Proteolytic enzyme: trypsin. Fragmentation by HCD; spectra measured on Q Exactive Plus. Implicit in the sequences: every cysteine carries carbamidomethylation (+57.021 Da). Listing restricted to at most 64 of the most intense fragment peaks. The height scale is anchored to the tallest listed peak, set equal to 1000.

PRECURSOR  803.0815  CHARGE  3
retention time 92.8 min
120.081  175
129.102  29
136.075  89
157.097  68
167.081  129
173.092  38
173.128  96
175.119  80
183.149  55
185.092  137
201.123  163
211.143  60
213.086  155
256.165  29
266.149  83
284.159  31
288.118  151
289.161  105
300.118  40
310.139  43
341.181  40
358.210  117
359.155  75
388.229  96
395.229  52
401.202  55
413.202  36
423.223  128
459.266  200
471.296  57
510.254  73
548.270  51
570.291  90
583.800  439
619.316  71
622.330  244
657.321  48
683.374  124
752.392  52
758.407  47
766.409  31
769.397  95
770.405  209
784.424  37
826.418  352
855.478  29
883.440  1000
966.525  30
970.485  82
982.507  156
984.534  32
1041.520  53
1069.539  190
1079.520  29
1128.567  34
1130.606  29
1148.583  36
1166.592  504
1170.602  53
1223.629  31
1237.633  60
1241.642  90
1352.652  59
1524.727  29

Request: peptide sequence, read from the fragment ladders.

The precursor's neutral mass is 2406.223 Da, given m/z 803.0815 and charge 3+.

y series, C-terminal end first, starting from the mass of water plus a proton (19.018):
y1 175.119: +156.101 = R
y2 289.161: +114.042 = N
y3 388.229: +99.068 = V
y4 459.266: +71.037 = A
y5 622.330: +163.064 = Y
y6 769.397: +147.067 = F
y7 826.418: +57.021 = G
y8 883.440: +57.022 = G
y9 982.507: +99.067 = V
y10 1069.539: +87.032 = S
y11 1166.592: +97.053 = P
y12 1237.633: +71.041 = A
y13 1352.652: +115.019 = D
y15 1524.727: +172.075 = a gap that fits A + T (order open)
Delta (MH+ - last y): 882.50 = unidentified residues

Here is the b series, read from the N-terminus and starting from a proton (1.007):
b2 201.123: +200.116 = a gap that fits L/I + S, or T + V (order open)
b4 413.202: +212.079 = a gap that fits D + P (order open)
b5 510.254: +97.052 = P
b7 770.405: +260.151 = a gap that fits F + L/I (order open)
b9 984.534: +214.129 = a gap that fits L/I + T (order open)
b(n) 1170.602: +186.068 = a gap that fits W, or A + D, or E + G (order open)
b(n) 1241.642: +71.040 = A

Joining the ladders at b 770.405 and y 1524.727: 113.11 = L/I
Joining the ladders at b 984.534 and y 1524.727: 101.02 = T
Joining the ladders at b 984.534 and y 1352.652: 71.05 = A

These steps get as far as <gap 200.116><gap 212.079>P<gap 260.151>LTADAPSVGGFYAVNR, leaving the gaps open. Leu and Ile weigh the same, so both are written L.

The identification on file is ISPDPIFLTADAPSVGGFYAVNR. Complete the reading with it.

200.116 Da is IS, whose residues add up to 200.116.
212.079 Da is PD, whose residues add up to 212.080.
260.151 Da is IF, whose residues add up to 260.152.
The whole peptide comes to 2406.222 Da, against 2406.223 measured.

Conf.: 99%
Peak annotations: 120.081 is F immonium | 129.102 is int. VG-CO | 136.075 is Y immonium | 157.097 is int. VG | 167.081 is int. SP-H2O | 173.092 is int. TA | 173.128 is a(2) | 175.119 is y(1) | 183.149 is int. PI-CO | 185.092 is int. SP | 201.123 is b(2) | 211.143 is int. PI | 213.086 is int. PD | 266.149 is int. PSV-H2O | 284.159 is int. PSV | 288.118 is int. TAD | 289.161 is y(2) | 300.118 is int. SPD | 310.139 is int. PDP | 341.181 is int. PSVG | 358.210 is int. PIF | 359.155 is int. TADA | 388.229 is y(3) | 401.202 is int. LTAD | 413.202 is b(4) | 423.223 is int. PDPI | 459.266 is y(4) | 471.296 is int. PIFL | 510.254 is b(5) | 570.291 is int. PDPIF | 583.800 is y(11)(2+) | 619.316 is y(12)(2+) | 622.330 is y(5) | 683.374 is int. PDPIFL | 752.392 is b(7)-H2O | 769.397 is y(6) | 770.405 is b(7) | 826.418 is y(7) | 883.440 is y(8) | 966.525 is b(9)-H2O | 982.507 is y(9) | 984.534 is b(9) | 1069.539 is y(10) | 1148.583 is y(11)-H2O | 1166.592 is y(11) | 1170.602 is b(11) | 1223.629 is b(12)-H2O | 1237.633 is y(12) | 1241.642 is b(12) | 1352.652 is y(13) | 1524.727 is y(15)